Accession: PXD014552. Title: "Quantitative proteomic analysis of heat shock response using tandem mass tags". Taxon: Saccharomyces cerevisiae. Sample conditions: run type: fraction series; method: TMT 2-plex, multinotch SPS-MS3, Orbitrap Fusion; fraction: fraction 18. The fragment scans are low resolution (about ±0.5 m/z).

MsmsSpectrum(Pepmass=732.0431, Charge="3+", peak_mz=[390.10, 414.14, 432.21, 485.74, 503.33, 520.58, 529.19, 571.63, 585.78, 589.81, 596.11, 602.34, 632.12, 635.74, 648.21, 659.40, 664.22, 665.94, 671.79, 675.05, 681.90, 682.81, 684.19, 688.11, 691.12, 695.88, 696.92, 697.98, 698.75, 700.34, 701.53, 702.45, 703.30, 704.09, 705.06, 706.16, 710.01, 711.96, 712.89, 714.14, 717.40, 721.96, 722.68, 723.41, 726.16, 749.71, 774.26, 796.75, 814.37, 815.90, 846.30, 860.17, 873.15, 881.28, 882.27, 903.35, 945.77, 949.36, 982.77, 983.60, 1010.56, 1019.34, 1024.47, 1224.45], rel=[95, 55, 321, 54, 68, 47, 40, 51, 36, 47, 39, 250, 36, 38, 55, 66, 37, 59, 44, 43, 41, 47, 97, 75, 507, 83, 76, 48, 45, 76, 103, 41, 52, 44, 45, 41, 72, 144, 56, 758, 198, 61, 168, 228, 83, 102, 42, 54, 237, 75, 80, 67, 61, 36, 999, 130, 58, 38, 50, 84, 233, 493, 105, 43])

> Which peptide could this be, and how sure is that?
[+229.1629]-C[+57.0215]IVPDRSIFQTTDQER (almost certain, 99%)

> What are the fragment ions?
390.10 b1; 432.21 y3; 485.74 b6²⁺; 503.33 b2; 585.78 b8²⁺; 602.34 b3; 648.21 y5; 659.40 b9²⁺; 691.12 y11²⁺; 723.41 b10²⁺; 726.16 parent-H2O³⁺; 814.37 b5; 846.30 y14²⁺; 882.27 b13²⁺; 903.35 y15²⁺; 1010.56 b15²⁺; 1024.47 y8

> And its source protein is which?
Phosphoacetylglucosamine mutase (PCM1, P38628), residues 480 to 495.

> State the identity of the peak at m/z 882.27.
The annotation at m/z 882.27 is b13²⁺, which stands for the first 13 residues (CIVPDRSIFQTTD), charge 2+.